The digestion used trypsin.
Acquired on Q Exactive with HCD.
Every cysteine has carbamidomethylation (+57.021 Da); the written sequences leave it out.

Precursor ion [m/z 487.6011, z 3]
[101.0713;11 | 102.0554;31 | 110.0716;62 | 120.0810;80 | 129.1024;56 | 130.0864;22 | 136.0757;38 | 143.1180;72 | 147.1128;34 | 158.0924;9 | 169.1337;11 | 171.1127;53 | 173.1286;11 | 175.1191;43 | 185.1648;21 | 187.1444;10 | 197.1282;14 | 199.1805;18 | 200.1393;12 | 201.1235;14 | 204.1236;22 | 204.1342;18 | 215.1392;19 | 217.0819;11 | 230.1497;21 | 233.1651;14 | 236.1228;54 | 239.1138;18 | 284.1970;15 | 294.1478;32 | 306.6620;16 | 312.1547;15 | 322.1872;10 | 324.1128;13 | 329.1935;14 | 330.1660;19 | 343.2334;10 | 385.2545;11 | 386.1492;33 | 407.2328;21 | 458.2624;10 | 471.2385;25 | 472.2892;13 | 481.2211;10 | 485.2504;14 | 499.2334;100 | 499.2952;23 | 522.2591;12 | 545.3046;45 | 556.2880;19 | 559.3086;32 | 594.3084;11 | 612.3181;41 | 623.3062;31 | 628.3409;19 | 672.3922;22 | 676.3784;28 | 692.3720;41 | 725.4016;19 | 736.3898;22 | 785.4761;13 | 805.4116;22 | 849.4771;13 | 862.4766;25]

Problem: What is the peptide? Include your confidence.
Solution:
#1 HTM(ox)ILLLTDIM(ox)K, probability 99%

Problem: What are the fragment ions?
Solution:
  147.1128 y1 +K
  294.1478 y2 +M(ox)
  407.2328 y3 +I
  522.2591 y4 +D
  623.3062 y5 +T
  312.1547 y5++
  736.3898 y6 +L
  849.4771 y7 +L
  239.1138 b2 +HT
  386.1492 b3 +M(ox)
  499.2334 b4 +I
  612.3181 b5 +L
  306.6620 b5++
  725.4016 b6 +L
  129.1024 y1-H2O
  130.0864 y1-NH3
  230.1497 y2-CH4SO
  343.2334 y3-CH4SO
  458.2624 y4-CH4SO
  559.3086 y5-CH4SO
  672.3922 y6-CH4SO
  785.4761 y7-CH4SO
  481.2211 b4-H2O
  594.3084 b5-H2O
  471.2385 a4
  330.1660 int LTD
  110.0716 imm H